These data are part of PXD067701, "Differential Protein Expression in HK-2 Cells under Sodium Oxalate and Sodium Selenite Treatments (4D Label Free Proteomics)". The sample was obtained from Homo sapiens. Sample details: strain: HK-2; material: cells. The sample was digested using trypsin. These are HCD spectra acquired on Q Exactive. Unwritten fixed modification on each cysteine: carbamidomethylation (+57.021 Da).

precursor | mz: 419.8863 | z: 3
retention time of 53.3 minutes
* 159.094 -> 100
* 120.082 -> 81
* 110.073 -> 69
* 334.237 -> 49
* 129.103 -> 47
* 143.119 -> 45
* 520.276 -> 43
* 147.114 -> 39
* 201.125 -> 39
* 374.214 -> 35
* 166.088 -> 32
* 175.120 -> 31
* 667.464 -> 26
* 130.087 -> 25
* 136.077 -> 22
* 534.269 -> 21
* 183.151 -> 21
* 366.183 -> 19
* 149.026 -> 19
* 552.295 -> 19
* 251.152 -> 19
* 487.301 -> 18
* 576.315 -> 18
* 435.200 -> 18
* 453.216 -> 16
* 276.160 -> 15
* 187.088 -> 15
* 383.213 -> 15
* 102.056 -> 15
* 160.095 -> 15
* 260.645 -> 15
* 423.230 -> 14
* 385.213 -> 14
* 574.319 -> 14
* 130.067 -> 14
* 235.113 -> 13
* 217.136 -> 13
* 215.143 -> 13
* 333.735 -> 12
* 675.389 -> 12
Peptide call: HIDSVWPFEK [99%]
Monoisotopic mass: 1256.6190 Da
Intensity explained: 56%
Bond coverage: 7 of 9
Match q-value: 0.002
Protein: Synaptic vesicle membrane protein VAT-1 homolog (VAT1, Q99536)
Location: 357-366
Specificity: one end was not made by the enzyme
Assigned peaks:
102.056,E immonium
110.073,H immonium
120.082,F immonium
129.103,y1-H2O+
130.067,y2-NH3++
130.087,y1-NH3+
147.114,y1+
159.094,W immonium
160.095,W immonium isotope
251.152,b2+
260.645,y4++
276.160,y2+
366.183,b3+
383.213,VWP internal
423.230,y3+
435.200,b4-H2O+
453.216,b4+
520.276,y4+
534.269,b5-H2O+